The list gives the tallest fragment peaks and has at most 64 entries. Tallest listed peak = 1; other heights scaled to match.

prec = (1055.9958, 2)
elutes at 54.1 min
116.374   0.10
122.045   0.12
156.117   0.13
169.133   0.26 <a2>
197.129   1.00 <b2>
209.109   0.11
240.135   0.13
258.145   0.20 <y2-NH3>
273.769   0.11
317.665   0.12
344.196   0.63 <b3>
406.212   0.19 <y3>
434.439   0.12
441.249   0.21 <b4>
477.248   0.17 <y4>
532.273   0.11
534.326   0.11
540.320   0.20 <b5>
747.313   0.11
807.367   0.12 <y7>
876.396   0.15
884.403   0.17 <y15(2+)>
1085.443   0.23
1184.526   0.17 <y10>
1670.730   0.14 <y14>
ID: (+26.02)-LGFPVYSHVDYSNEAMQK
Probability correct: 0.90
Modified residues: an acetaldehyde adduct on the N-terminus | Precursor error: -2.8 ppm | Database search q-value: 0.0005 | Measured neutral mass: 2109.977 Da | Order not fixed by the main ion series: L1-G2, Y6-H8, V9-Y11, S12-E14, M16-K18

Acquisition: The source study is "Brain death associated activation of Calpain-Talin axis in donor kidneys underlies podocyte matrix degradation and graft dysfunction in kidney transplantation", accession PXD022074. The sample analysed here came from Homo sapiens. Recorded for this sample: run type: fraction series; material: kidney cortex biopsy, pooled; fraction: gel slice 17. Peptides were generated by digestion with trypsin. Note that the instrument was Q Exactive HF.